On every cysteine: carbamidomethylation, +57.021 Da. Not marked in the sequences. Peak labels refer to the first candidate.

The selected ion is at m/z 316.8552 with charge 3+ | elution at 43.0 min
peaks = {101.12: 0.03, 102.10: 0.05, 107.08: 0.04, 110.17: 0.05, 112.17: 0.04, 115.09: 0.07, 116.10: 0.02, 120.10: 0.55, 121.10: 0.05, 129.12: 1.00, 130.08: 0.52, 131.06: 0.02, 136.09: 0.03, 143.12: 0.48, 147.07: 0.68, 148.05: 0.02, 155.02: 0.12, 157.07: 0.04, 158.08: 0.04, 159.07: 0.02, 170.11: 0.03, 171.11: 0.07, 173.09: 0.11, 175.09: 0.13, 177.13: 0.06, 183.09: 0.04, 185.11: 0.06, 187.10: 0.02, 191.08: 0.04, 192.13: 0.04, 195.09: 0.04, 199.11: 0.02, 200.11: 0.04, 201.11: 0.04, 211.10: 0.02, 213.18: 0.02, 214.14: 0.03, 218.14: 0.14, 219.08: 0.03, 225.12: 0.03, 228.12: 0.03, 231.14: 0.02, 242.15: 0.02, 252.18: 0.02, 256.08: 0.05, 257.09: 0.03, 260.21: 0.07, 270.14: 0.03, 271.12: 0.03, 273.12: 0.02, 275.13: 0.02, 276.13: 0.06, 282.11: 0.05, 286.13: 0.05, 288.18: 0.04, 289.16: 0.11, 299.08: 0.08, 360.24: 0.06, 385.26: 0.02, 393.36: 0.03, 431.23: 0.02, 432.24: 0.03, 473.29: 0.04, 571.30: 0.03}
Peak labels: 147.07 y_1 +K; 218.14 y_2 +A; 289.16 y_3 +A; 360.24 y_4 +A; 473.29 y_5 +L; 129.12 y_1-H2O; 173.09 a_2; 120.10 immonium F
Call: EAFKLAAAK [0.98]
Modifications: none
Elemental formula: C44H73N11O12
Precursor mass error: -0.3 ppm
Share of listed intensity explained: 46%
Protein match: Large ribosomal subunit protein uL16 (rplP, P0ADY9)

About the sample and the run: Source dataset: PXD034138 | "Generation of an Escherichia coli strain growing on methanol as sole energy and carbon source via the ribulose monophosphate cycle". The sample was prepared from Escherichia coli. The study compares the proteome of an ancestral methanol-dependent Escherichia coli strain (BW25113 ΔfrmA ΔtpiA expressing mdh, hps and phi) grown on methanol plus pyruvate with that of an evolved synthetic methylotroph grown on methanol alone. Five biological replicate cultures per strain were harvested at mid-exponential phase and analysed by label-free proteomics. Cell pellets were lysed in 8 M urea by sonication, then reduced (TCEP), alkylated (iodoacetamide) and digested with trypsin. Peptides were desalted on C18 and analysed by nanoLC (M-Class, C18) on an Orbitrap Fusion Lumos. Proteins were cut into peptides with trypsin. Acquisition instrument: Orbitrap Fusion Lumos. Fragments were measured at unit resolution, so match them within 0.5 m/z.